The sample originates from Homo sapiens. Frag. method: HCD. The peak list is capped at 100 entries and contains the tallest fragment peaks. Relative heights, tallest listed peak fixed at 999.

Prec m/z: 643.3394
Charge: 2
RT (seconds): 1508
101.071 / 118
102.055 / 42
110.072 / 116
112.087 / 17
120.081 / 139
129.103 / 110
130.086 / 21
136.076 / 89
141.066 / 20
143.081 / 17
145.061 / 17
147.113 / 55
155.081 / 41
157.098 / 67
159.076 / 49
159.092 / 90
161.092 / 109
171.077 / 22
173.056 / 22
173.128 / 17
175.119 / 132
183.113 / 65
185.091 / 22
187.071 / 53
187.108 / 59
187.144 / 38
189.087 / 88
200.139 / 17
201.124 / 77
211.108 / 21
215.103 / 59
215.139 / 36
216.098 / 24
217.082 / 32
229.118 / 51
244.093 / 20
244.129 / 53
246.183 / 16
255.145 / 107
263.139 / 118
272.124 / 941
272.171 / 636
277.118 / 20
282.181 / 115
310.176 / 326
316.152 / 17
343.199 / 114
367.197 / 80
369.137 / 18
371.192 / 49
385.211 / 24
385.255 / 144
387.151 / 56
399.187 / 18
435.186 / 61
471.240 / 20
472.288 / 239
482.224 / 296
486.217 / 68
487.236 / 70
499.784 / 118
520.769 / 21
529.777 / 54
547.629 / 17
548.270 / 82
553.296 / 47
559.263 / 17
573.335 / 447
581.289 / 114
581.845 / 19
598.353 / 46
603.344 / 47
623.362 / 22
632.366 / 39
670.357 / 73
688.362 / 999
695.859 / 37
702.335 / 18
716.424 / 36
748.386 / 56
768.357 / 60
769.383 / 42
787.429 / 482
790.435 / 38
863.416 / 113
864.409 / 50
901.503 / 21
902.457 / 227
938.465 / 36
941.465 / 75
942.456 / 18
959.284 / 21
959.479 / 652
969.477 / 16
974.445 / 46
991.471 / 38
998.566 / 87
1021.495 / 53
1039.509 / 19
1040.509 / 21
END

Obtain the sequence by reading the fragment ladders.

The 2+ precursor at m/z 643.3394 corresponds to a neutral mass of 1284.664 Da.

Starting from water plus a proton (19.018), the y series reads from the C-terminus:
y1 175.119: +156.101 = R
y2 272.171: +97.052 = P
y3 385.255: +113.084 = L/I
y4 472.288: +87.033 = S
y5 573.335: +101.047 = T
y6 688.362: +115.027 = D
y7 787.429: +99.067 = V
y8 902.457: +115.028 = D
y9 959.479: +57.022 = G
Last y ion to whole peptide (MH+): 326.19 = a gap, not read here

Together the steps give [gap 326.19]GDVDTSLPR, with each open stretch written as its mass. Leu and Ile weigh the same, so both are written L.

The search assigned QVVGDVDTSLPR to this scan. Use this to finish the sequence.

QVV accounts for the 326.19 gap (calc. 326.195).
Total: 1284.667 Da calculated, 1284.664 Da from the precursor.

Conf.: high
Fragment assignments:
mz,ion
688.362,y6
272.124,int. VGD
959.479,y9
272.171,y2
787.429,y7
573.335,y5
310.176,b3-NH3
482.224,b5-NH3
472.288,y4
902.457,y8
385.255,y3
175.119,y1
101.071,a1
581.289,b6-NH3
129.103,int. VG-CO
161.092,int. TS-CO
255.145,y2-NH3
189.087,int. TS
367.197,b4-NH3
201.124,int. SL
941.465,y9-H2O
670.357,y6-H2O
157.098,int. VG
183.113,int. SL-H2O
215.103,int. DV
187.108,int. DV-CO
387.151,int. GDVD
529.777,y10++
371.192,int. VVGD
217.082,int. DT
385.211,y7-H2O++
173.056,int. GD
171.077,int. TS-H2O
211.108,b2-NH3
520.769,y10-H2O++
471.240,y9-H2O++
942.456,y9-NH3
200.139,a2
112.087,R-NH3 immonium
316.152,int. VDT
173.128,int. SL-CO
145.061,int. GD-CO